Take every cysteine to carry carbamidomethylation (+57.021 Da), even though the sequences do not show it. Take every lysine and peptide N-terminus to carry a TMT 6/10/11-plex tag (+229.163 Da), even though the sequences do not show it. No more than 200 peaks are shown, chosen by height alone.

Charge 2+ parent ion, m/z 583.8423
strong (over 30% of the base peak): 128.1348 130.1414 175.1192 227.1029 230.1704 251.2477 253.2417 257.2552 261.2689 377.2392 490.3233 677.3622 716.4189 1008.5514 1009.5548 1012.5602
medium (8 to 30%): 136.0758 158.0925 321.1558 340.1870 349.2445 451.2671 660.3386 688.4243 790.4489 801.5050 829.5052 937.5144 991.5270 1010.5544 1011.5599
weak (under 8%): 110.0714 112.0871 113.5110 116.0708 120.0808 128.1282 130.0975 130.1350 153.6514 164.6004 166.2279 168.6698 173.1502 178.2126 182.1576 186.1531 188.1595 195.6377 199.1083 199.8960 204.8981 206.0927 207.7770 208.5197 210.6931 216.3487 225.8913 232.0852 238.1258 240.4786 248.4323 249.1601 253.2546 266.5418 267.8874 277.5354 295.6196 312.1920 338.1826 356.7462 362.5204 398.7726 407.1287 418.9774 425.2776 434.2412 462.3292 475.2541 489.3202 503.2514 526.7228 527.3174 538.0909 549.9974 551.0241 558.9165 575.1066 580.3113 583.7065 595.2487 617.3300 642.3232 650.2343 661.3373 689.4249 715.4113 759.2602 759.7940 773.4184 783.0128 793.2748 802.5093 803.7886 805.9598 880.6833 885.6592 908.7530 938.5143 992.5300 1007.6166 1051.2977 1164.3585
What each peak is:
  175.12 y1 +R
  338.18 y2 +Y
  451.27 y3 +I
  580.31 y4 +E
  677.36 y5 +P
  790.45 y6 +L
  377.24 b1 +F
  490.32 b2 +L
  716.42 b4 +PE
  829.51 b5 +I
  158.09 y1-NH3
  321.16 y2-NH3
  434.24 y3-NH3
  660.34 y5-NH3
  773.42 y6-NH3
  349.24 a1
  462.33 a2
  688.42 a4
  801.51 a5
  340.19 int LPE
  503.25 int PEIY
  112.09 imm(R-NH3)
  120.08 imm(F)
  136.08 imm(Y)
  230.17 cleaved tag
  128.13 reporter
  128.13 reporter
  130.14 reporter
  130.14 reporter
  661.34 y5-NH3 13C
  689.42 a4 13C
  802.51 a5 13C
Candidate sequences:
1. FLPEIYR (firm)
Theoretical neutral mass: 1165.6698 Da
Precursor mass error: +0.2 ppm
Explained intensity: 46%
Protein: Prohibitin (MGAL_10B003470, A0A8B6BJW5)
Order not shown by the fragments: none

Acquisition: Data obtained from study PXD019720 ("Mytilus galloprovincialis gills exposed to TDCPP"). Sample source (organism): Mytilus galloprovincialis. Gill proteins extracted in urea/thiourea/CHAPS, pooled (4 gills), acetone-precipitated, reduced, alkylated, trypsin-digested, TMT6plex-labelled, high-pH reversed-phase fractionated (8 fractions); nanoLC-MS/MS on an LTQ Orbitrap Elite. Experimental condition: run type: fraction series; material: gills; mixed conditions: control, solvent control (acetone) and TDCPP 10 µg/L at 7 and 28 days; extract: high pH reversed-phase peptide fraction; fraction: fraction 6. The protease used was trypsin. Spectrometer: LTQ Orbitrap Elite.